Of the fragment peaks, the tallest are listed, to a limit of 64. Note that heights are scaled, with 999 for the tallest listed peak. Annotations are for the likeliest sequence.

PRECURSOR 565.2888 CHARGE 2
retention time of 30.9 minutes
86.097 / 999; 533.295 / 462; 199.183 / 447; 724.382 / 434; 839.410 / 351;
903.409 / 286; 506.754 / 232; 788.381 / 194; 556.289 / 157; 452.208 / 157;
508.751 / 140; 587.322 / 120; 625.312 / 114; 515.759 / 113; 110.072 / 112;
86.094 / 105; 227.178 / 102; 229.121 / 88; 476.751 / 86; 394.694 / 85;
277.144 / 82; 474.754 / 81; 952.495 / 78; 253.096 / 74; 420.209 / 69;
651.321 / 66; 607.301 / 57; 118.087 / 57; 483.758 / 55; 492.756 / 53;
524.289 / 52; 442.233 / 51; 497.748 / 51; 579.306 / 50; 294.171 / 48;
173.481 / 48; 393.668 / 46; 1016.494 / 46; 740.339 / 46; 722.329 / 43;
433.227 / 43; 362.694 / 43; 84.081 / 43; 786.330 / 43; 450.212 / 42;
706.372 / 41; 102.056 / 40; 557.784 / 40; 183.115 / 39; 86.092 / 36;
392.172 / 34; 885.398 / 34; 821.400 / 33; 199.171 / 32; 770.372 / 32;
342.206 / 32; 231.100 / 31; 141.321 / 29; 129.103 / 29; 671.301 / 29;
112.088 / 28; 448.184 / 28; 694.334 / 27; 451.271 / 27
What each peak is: 118.09 -> y1, 651.32 -> y5, 788.38 -> y6, 394.69 -> y6^2, 903.41 -> y7, 452.21 -> y7^2, 1016.49 -> y8, 508.75 -> y8^2, 227.18 -> b2, 342.21 -> b3, 442.23 -> b7^2, 506.75 -> b8^2, 229.12 -> y2-18, 587.32 -> y5-64, 724.38 -> y6-64, 770.37 -> y6-18, 362.69 -> y6-64^2, 839.41 -> y7-64, 885.40 -> y7-18, 420.21 -> y7-64^2, 952.50 -> y8-64, 476.75 -> y8-64^2, 433.23 -> b7-18^2, 497.75 -> b8-18^2, 199.18 -> a2, 533.30 -> precursor-64^2, 556.29 -> precursor-18^2, 231.10 -> int. TE, 253.10 -> int. DH, 294.17 -> int. HR, 86.10 -> imm L/I, 102.06 -> imm E, 110.07 -> imm H, 112.09 -> imm R-17
Best candidate: LLDHRM(+15.99)TEV
P(correct): 99%
Lower-ranked matches: n/a
Share of listed intensity explained: 78%
Bond coverage: 6 of 8
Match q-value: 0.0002
Species: Homo sapiens
Order taken from the database: R5-T7

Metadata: The sample was prepared from Homo sapiens. Recorded for this sample: run type: fraction series; strain: SK-N-MC expressing HLA-A*02:01; material: cells; health: Ewing sarcoma; treatment: interferon gamma; dose: 100 IU/mL; time: 24 h; extract: HLA class I peptides (bb7.2 immunoprecipitation); fraction: 6. The peptides were not produced by a protease digestion step. MS instrument: Orbitrap Fusion | fragmentation: HCD.